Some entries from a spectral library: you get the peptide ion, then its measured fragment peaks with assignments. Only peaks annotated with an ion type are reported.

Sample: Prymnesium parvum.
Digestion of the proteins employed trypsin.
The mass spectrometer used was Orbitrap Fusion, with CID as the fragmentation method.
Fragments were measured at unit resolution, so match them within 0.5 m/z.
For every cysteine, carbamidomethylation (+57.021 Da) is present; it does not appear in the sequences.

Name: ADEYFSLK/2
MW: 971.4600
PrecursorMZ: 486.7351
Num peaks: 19
147.1 6 y1
159.1 9 a2
187.1 46 b2
260.3 9 y2
316.1 19 b3
347.2 33 y3
451.2 8 a4 or y7++
461.2 19 b4-H2O
477.2 5 y4-NH3
477.7 55 precursor-H2O++
479.2 10 b4
494.3 50 y4
608.3 5 b5-H2O
626.3 12 b5
657.4 59 y5
786.4 100 y6
787.2 4 y6 M+1
808.3 3 b7-H2O
901.5 13 y7
Certainty: 99%